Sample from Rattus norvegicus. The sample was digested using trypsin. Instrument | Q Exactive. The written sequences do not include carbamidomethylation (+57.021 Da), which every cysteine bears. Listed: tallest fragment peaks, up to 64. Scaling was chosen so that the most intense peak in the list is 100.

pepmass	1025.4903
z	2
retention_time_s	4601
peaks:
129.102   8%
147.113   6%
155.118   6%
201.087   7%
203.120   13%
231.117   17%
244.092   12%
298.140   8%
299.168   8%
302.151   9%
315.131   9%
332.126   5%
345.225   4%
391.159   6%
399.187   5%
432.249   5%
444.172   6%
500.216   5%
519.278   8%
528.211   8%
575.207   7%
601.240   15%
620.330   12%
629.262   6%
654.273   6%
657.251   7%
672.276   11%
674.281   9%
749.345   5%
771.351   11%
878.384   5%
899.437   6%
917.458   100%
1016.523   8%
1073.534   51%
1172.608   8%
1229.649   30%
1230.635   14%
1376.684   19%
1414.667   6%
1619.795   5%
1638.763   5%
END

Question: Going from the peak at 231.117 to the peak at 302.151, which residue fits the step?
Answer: It works out to 71.034, which fits alanine (A) (residue mass 71.037).

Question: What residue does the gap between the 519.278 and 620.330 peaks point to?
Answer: The gap is 101.052, which matches threonine (T), residue mass 101.048.

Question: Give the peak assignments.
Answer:
y1 +K 147.113
y4 +DAV 432.249
y5 +S 519.278
y6 +T 620.330
y9 +PAE 917.458
y10 +V 1016.523
y11 +G 1073.534
y12 +V 1172.608
y13 +G 1229.649
y14 +F 1376.684
y16 +NE 1619.795
b2 +VM 231.117
b3 +A 302.151
b6 +ENE 674.281
b8 +FG 878.384
y1-H2O 129.102
y9-H2O 899.437
b5-NH3 528.211
b6-NH3 657.251
a2 203.120
int(AE) 201.087
int(EN) 244.092
int(PAE) 298.140
int(AEN) 315.131
int(MAE) 332.126
int(NEF) 391.159
int(PAET) 399.187
int(AENE) 444.172

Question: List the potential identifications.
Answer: VMAENEFGVGVPAETSDAVK (very strong)

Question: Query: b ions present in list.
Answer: b2, b3, b6 and b8.

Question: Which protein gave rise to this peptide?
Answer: Titin (Ttn, A0A8I5ZUN3), residues 24514 to 24533.

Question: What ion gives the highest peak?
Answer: At m/z 917.458: y9, corresponding to the last 9 residues (PAETSDAVK), charge 1+.

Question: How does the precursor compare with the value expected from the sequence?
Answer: The calculated m/z equals 1025.4935; accordingly, the error equals -3.1 ppm.